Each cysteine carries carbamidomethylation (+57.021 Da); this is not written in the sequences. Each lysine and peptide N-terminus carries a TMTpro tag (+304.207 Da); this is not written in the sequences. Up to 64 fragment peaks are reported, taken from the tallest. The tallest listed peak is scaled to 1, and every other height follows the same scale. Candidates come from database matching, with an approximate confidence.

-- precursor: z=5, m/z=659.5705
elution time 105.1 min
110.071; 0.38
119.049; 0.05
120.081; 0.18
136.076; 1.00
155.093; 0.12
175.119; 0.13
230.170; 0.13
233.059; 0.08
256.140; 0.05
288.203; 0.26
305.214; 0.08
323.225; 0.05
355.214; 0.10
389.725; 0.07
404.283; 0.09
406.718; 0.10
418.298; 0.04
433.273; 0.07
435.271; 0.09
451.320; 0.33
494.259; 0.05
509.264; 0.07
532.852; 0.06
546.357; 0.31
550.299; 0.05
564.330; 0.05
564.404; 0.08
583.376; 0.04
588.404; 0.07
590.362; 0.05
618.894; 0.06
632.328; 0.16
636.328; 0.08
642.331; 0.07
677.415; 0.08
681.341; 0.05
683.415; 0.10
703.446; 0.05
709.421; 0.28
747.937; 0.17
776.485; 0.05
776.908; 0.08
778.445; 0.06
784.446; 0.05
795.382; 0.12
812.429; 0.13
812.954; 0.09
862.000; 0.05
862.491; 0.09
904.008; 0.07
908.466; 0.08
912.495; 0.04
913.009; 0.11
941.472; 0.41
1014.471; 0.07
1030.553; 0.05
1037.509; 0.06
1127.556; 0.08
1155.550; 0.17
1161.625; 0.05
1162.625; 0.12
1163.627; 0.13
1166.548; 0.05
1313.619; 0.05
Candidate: DKVLTAEELNAAQTSVAYGCIK, 0.90
Molecular formula: C126[13C]21H244N30[15N]6O45S
Precursor mass error: +0.1 ppm
From protein: Arginine--tRNA ligase, cytoplasmic (RARS1, P54136)
Residues: 483-504
Order not fixed by the main ion series: D1-L4, L9-C20
Peak annotations: 136.08 (immonium Y), 305.21 (intact tag), 451.32 (y1), 532.85 (b4(2+)), 564.40 (y2), 583.38 (b5(2+)), 618.89 (b6(2+)), 683.42 (b7(2+)), 747.94 (b8(2+))

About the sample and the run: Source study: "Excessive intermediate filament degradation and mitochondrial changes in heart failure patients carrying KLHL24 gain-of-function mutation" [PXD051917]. The specimen is from Homo sapiens. Proteolytic enzyme: trypsin. For these measurements the instrument was Orbitrap Exploris 480 and fragmentation was done by HCD.